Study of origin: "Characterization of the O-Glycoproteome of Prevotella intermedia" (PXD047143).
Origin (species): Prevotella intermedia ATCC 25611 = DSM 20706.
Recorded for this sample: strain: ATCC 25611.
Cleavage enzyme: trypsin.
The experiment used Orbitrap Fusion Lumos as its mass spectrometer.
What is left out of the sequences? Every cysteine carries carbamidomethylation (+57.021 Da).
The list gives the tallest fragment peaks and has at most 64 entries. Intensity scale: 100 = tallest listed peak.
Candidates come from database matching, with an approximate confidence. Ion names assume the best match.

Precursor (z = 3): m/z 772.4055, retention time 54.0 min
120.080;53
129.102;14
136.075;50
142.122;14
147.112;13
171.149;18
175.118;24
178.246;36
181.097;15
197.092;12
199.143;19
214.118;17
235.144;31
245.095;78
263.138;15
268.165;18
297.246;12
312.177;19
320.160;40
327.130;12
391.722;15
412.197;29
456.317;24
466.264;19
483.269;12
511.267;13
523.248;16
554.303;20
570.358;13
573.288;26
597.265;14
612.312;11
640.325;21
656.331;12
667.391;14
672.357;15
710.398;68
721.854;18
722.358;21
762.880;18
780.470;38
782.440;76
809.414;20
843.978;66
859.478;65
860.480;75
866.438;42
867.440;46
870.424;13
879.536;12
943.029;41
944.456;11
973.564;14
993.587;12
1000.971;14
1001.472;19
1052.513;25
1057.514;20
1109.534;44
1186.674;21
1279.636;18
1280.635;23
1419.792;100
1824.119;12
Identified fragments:
175.118  y1
268.165  int. PGI
466.264  int. PTPGI
554.303  y4
597.265  int. PM[+15.9949]PTPG
640.325  int. PESLNV
667.391  y5
710.398  y12^2
780.470  y6
843.978  y15^2
879.536  y7
943.029  y17^2
993.587  y8
1419.792  y12
Sequences that fit:
1. GEPM[+15.9949]PTPGIPESLNVLLHELR - 0.90
PTMs: oxidation on M4 | Explained intensity: 27% | Cleavages seen: 9 of 20 | Protein's organism: Prevotella intermedia | Residues the ladder does not order: G1-M4, P5-T6, P7-I9, P10-L13, H18-L20